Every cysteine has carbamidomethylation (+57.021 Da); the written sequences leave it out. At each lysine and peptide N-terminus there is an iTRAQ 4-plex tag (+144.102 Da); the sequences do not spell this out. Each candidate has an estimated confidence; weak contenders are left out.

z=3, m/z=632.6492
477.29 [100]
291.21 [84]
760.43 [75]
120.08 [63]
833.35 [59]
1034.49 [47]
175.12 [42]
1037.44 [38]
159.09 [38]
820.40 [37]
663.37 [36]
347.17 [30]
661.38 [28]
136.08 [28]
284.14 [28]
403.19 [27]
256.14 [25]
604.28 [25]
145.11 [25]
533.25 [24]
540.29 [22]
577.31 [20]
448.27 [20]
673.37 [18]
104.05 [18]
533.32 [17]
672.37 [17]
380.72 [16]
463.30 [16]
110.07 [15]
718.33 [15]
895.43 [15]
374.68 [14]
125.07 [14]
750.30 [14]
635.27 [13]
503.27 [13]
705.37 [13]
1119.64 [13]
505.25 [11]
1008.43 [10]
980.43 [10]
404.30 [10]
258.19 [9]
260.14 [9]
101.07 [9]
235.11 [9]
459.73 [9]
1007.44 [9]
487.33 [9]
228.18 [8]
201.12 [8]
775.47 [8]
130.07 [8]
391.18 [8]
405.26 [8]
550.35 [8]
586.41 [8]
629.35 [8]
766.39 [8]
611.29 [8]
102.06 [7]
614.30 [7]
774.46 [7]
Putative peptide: SDWANDFGVPWWK 99%
Modifications: only the fixed ones
Formula: C86[13C]6H122N20[15N]2O22
Calculated mass: 1894.9246 Da
Intensity explained: 52%
Bonds covered: 11 of 12
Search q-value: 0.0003
Species: Mus musculus
Residues the ladder does not order: S1-D2
Fragment annotation: 120.08 imm. F, 145.11 tag ion, 159.09 imm. W, 256.14 internal-PW-CO, 284.14 internal-PW, 291.21 y1, 347.17 b2, 380.72 y4++, 477.29 y2, 505.25 a3, 533.25 b3, 604.28 b4, 663.37 y3, 718.33 b5, 760.43 y4, 766.39 y11-H2O++, 833.35 b6, 980.43 b7, 1037.44 b8

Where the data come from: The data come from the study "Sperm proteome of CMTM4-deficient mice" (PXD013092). The sample analysed here came from Mus musculus. Experimental condition: material: sperm; itraq mix: Cmtm4 knockout and wild type. Cleaved with trypsin. Data acquired on Q Exactive.